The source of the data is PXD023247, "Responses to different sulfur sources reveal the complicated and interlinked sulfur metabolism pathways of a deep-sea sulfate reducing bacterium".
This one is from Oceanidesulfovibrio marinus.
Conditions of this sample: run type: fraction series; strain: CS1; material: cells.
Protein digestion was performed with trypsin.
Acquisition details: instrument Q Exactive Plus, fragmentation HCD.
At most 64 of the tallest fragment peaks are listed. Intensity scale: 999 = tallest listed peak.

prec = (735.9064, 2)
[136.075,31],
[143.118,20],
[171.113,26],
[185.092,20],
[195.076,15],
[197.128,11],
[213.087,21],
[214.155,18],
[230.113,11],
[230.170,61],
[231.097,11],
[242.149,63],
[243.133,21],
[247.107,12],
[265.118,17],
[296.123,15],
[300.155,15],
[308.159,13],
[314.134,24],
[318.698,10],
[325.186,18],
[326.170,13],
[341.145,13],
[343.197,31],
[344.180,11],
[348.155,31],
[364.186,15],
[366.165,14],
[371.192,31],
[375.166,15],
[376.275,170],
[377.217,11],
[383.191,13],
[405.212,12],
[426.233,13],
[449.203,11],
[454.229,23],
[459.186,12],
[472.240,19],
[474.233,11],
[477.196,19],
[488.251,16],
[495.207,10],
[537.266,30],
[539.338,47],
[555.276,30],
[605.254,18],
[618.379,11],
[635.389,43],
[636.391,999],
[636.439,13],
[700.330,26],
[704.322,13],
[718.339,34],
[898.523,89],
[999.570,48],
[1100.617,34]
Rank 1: AGIETTYVPYK[TMT6plex] (confidence 0.99)
Modifications: a TMT 6/10/11-plex tag on K11
Elemental formula: C66[13C]4H108N13[15N]O20
Matched intensity: 83%
Backbone bonds with an ion: 7 of 10
Protein's organism: Oceanidesulfovibrio marinus
Precursor neutral mass: 1469.798 Da
Order not fixed by the main ion series: A1-I3, Y7-V8
Identified fragments:
mz,ion
136.075,immonium Y
143.118,int. GI-28
171.113,int. GI
197.128,int. VP
213.087,int. ET-18
214.155,a3
230.170,intact tag
231.097,int. ET
242.149,b3
243.133,int. IE
247.107,int. TY-18
265.118,int. TY
300.155,int. GIE
326.170,int. IET-18
343.197,a4
344.180,int. IET
348.155,int. TTY-18
364.186,int. TYV
366.165,int. TTY
371.192,b4
376.275,y1
454.229,b5-18
472.240,b5
495.207,int. ETTY
539.338,y2
555.276,b6-18
618.379,y3-18
636.391,y3
718.339,b7-18
898.523,y5
999.570,y6
1100.617,y7